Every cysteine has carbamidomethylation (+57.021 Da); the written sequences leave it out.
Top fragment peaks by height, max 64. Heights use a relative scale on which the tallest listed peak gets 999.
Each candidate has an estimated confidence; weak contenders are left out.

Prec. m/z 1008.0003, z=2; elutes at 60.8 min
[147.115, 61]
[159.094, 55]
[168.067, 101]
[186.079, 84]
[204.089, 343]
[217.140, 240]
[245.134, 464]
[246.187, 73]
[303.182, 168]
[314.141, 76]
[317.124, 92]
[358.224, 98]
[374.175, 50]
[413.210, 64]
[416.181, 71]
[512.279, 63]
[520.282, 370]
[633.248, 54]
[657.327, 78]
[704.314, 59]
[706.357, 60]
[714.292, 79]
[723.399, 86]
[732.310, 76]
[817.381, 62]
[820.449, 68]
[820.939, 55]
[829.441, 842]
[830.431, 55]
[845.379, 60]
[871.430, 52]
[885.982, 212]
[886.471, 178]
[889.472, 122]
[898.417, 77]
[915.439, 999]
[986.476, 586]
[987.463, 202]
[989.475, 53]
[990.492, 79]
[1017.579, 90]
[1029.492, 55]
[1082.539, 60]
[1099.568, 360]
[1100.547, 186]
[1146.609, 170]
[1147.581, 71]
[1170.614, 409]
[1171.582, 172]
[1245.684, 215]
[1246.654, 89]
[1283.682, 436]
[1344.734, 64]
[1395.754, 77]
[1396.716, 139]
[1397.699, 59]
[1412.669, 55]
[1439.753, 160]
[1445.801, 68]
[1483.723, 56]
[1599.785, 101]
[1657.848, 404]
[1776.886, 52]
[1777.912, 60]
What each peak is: 303.182: y_3 +GAR, 915.439: y_10, 986.476: y_11 +A, 1099.568: y_12 +L, 1170.614: y_13 +A, 1283.682: y_14 +L, 1439.753: y_16 +GV, 1599.785: y_17 +C, 416.181: b_5, 633.248: b_7 +CG, 732.310: b_8 +V, 845.379: b_9 +L, 1029.492: b_11 +AL, 1100.547: b_12 +A, 714.292: b_8-18, 898.417: b_10-18, 1082.539: b_12-18, 704.314: a_8
Matches:
  GSGDVCGVLALAPGTNAGDGAR - highly likely
Chemical formula: C81H135N27O31S | Share of listed intensity explained: 39% | Backbone bonds with an ion: 9 of 21 | Species: Homo sapiens

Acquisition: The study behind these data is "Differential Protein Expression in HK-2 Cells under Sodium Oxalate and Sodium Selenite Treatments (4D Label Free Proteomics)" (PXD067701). Origin (species): Homo sapiens. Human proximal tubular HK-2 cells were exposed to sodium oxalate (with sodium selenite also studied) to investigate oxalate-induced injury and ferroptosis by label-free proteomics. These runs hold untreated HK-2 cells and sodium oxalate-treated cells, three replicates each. Sample conditions: strain: HK-2; material: cells; treatment: sodium oxalate. Protein digestion was performed with trypsin. Tandem mass spectra were obtained on Q Exactive by means of HCD fragmentation.